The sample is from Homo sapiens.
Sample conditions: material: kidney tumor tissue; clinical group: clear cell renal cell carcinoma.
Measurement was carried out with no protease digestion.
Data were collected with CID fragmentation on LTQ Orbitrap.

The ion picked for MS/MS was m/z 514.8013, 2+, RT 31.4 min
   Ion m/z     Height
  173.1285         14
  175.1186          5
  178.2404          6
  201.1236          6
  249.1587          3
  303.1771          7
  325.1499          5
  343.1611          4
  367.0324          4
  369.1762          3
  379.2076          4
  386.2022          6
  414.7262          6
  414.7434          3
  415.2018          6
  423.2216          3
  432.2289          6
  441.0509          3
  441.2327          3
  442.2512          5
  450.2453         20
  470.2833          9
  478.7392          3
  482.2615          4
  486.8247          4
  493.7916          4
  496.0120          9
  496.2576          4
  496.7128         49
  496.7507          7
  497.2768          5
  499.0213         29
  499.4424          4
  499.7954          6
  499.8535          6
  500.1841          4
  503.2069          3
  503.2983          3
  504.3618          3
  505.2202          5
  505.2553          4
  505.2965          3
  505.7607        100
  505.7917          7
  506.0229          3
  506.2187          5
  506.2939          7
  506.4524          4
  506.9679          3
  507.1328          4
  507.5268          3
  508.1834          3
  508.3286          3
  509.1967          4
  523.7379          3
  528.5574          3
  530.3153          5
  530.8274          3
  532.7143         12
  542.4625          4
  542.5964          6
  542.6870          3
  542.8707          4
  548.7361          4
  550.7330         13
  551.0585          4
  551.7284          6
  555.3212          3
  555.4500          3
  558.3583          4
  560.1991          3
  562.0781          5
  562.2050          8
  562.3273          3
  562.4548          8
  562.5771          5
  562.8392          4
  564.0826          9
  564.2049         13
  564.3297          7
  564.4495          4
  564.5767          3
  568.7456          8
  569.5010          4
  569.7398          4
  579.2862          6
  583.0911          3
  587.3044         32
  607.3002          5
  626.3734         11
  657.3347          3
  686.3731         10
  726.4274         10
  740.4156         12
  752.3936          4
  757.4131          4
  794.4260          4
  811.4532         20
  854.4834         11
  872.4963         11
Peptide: SLANIARQR
Assignment confidence: 99%
Mods: none | Calculated mass: 1027.5887 Da | Backbone bonds with an ion: 5 of 8 | Protein: Symplekin (SYMPK, Q92797) | Protein positions: 259-267 | Precursor neutral mass: 1027.588 Da | Stretches of unproven order: S1-L2, A3-N4, A6-R7
Annotation: {"y1+ +R": 175.1186, "y2+ +Q": 303.1771, "y4+ +AR": 530.3153, "y7++ +ANI": 414.7434, "b2+ +SL": 201.1236, "b4+ +AN": 386.2022, "b7+ +IAR": 726.4274, "b8+ +Q": 854.4834, "y3-NH3+": 442.2512, "y5-NH3+": 626.3734, "y6-NH3+": 740.4156, "y7-NH3+": 811.4532, "b4-NH3+": 369.1762, "b5-NH3+": 482.2615, "a2+": 173.1285, "p-H2O++": 505.7917, "p-H2O++ iso1": 506.2939}